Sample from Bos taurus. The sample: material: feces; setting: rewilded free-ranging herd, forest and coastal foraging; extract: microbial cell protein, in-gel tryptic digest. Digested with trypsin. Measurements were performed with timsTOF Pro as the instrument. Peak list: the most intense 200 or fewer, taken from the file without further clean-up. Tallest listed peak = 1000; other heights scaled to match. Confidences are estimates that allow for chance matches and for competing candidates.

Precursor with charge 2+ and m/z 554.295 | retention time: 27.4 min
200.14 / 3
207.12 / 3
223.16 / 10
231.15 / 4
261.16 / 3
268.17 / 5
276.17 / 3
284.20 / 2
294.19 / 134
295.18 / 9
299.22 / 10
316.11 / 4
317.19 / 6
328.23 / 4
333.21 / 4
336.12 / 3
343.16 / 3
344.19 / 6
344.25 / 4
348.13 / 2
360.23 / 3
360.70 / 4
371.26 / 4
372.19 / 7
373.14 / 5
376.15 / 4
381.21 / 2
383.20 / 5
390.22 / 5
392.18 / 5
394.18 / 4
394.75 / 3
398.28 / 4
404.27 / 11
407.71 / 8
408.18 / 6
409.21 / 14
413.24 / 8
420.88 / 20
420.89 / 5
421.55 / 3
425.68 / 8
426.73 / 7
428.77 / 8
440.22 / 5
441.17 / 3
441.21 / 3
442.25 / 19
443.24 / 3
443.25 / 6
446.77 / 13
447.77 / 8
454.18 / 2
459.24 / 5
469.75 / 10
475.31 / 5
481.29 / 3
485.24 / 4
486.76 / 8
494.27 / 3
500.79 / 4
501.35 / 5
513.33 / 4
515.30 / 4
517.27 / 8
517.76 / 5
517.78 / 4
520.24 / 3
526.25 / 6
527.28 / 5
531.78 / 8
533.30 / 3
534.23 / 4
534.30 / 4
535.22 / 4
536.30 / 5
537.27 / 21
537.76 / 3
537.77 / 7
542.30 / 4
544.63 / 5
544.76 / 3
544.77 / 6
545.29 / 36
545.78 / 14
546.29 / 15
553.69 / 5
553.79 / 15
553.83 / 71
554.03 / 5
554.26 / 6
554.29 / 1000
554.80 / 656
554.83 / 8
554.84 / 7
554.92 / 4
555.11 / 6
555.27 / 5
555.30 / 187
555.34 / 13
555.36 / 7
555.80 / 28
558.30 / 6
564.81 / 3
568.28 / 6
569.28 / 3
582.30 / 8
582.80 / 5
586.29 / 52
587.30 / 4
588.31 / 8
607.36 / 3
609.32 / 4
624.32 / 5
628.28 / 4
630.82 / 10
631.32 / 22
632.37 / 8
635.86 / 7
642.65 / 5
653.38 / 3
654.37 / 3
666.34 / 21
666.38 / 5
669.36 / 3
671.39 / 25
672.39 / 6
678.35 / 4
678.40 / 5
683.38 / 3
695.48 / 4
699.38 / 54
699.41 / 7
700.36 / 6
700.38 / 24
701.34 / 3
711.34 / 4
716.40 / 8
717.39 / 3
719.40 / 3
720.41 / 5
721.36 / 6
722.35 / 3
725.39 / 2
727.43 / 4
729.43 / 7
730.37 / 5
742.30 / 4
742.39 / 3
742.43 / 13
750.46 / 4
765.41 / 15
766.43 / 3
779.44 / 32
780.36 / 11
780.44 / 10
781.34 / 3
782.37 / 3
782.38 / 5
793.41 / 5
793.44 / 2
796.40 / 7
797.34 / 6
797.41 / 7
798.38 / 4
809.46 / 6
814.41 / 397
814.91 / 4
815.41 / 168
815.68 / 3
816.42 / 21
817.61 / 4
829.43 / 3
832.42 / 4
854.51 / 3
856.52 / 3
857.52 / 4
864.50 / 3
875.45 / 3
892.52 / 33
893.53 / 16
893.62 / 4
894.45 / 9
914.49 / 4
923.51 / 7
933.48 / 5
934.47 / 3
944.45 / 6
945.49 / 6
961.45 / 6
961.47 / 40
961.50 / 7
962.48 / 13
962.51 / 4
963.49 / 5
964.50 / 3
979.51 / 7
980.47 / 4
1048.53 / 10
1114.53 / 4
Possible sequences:
* [Carbamidomethyl]-RLDGSLDFK (0.80)
* other (0.20)
Peak assignments: 294.19 (y2+), 299.22 (a2+), 392.18 (y3-NH3+), 407.71 (b7++), 409.21 (y3+), 442.25 (b3+), 443.25 (b3+ isotope), 545.29 (prec-H2O++), 545.78 (prec-NH3++), 554.29 (prec++), 554.80 (prec++ isotope), 558.30 (a5+), 568.28 (b5-H2O+), 569.28 (b5-H2O+ isotope), 586.29 (b5+), 587.30 (b5+ isotope), 609.32 (y5+), 666.34 (y6+), 671.39 (a6+), 672.39 (a6+ isotope), 699.38 (b6+), 700.38 (b6+ isotope), 796.40 (b7-H2O+), 797.41 (b7-H2O+ isotope), 814.41 (b7+), 815.41 (b7+ isotope), 816.42 (b7+ 2nd isotope), 894.45 (y8+), 933.48 (a8+), 944.45 (b8-NH3+), 961.47 (b8+), 962.48 (b8+ isotope), 963.49 (b8+ 2nd isotope), 964.50 (b8+ 3rd isotope)